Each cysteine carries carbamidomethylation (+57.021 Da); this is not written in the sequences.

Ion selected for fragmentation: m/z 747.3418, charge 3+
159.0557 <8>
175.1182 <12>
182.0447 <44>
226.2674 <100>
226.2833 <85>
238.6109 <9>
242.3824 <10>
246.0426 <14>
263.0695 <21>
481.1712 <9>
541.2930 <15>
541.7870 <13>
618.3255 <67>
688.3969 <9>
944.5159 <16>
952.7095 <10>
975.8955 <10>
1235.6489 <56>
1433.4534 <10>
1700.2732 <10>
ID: DM[Oxidation]YDFM[Oxidation]AVPGHGAQSLVVDR
Match confidence: 0.90
Chemical formula: C96H146N26O32S2 | Mass error: -0.1 ppm | Explained intensity: 39% | Protein match: 1,4-alpha-glucan branching enzyme (CHLRE_10g444700v5, A0A2K3DAR1) | Taxon: Chlamydomonas reinhardtii | Observed mass: 2239.004 Da | Order taken from the database: D1-M2, Y3-V8, P9-G10, G12-Q14, S15-D19
Annotation:
  175.1182 y1+
  263.0695 b2+
  481.1712 int(DFM[Oxidation]A)
  541.2930 y10++
  618.3255 y12++
  688.3969 y6+
  944.5159 y9+
  1235.6489 y12+

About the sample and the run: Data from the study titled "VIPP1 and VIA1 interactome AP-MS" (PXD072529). The study's record names Synechocystis sp. PCC 6803 and Chlamydomonas reinhardtii. Recorded for this sample: extract: co-immunoprecipitation eluate, in-gel trypsin digest. The protease here was trypsin. For these spectra the fragmentation method was HCD.